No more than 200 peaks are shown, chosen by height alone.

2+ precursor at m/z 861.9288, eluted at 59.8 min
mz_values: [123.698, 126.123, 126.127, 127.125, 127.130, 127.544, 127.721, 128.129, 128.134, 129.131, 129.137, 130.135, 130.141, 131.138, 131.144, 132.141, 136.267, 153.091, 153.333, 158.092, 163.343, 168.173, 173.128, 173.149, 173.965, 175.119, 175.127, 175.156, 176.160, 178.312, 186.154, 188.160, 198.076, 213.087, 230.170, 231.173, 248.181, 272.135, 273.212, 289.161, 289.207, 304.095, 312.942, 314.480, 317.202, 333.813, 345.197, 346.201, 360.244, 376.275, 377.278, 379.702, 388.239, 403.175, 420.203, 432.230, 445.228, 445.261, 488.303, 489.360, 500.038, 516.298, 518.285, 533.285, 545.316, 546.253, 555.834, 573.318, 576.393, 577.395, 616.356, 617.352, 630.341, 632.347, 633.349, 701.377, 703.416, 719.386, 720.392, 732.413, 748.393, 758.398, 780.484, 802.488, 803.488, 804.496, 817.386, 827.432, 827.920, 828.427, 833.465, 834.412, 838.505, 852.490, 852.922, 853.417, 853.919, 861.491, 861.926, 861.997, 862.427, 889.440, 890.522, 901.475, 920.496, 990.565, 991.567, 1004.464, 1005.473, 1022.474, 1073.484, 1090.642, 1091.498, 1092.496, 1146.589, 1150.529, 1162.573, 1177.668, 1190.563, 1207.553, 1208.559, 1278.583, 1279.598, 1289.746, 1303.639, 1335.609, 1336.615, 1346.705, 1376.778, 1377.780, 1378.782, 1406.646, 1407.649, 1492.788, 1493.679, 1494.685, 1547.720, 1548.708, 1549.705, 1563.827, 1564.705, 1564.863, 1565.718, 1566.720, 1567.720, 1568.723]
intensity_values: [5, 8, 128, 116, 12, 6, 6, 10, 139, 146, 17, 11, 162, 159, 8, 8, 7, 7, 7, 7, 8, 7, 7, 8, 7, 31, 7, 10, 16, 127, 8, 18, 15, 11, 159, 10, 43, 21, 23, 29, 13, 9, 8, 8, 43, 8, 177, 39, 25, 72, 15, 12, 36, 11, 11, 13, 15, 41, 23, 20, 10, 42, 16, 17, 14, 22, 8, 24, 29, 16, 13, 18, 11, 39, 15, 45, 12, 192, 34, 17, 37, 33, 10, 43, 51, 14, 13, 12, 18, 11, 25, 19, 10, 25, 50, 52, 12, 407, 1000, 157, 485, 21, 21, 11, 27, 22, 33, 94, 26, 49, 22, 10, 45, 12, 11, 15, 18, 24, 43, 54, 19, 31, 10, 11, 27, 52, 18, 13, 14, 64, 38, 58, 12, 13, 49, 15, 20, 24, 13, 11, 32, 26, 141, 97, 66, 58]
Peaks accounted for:
175.119  y(1)
289.161  y(3)
420.203  y(4)
533.285  y(5)
632.347  y(6)
719.386  y(7)
834.412  y(8)
1022.474  y(10)
1150.529  y(11)
1207.553  y(12)
1278.583  y(13)
1335.609  y(14)
1406.646  y(15)
317.202  b(1)
388.239  b(2)
445.261  b(3)
516.298  b(4)
573.318  b(5)
701.377  b(6)
758.398  b(7)
889.440  b(8)
1004.464  b(9)
1091.498  b(10)
1190.563  b(11)
1303.639  b(12)
158.092  y(1)-17
272.135  y(3)-17
403.175  y(4)-17
817.386  y(8)-17
1073.484  b(10)-18
289.207  a(1)
360.244  a(2)
488.303  a(4)
1162.573  a(11)
852.922  precursor-18(2+)
861.926  precursor(2+)
304.095  internal GMD
230.170  tag ion
126.123  reporter
126.127  reporter
127.125  reporter
127.130  reporter
128.129  reporter
128.134  reporter
129.131  reporter
129.137  reporter
130.135  reporter
130.141  reporter
131.138  reporter
131.144  reporter
132.141  reporter iso1
231.173  tag ion iso1
633.349  y(6) iso1
720.392  y(7) iso1
853.417  precursor-18(2+) iso1
853.919  precursor-18(2+) iso2
862.427  precursor(2+) iso1
1005.473  b(9) iso1
1092.496  b(10) iso1
1208.559  y(12) iso1
1336.615  y(14) iso1
1407.649  y(15) iso1
Hits:
* [+229.1629]-SAGAGQGMDSVLMGGR [almost certain]
Modifications: a TMT 6/10/11-plex tag on the N-terminus; Molecular formula: C66[13C]4H120N21[15N]O24S2; Monoisotopic mass: 1721.8392 Da; Error: +2.2 ppm; Bonds covered: 14 of 15; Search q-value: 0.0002; Order taken from the database: none

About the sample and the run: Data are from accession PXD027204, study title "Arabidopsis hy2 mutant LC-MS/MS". Sample source (organism): Arabidopsis thaliana. Sample conditions: strain: Col-4; material: seedlings; genotype: wild type; medium: half-strength Murashige and Skoog, 1% sucrose, agar; fraction: 5. The protease used was trypsin. Fragmentation by HCD; spectra measured on Orbitrap Fusion Lumos.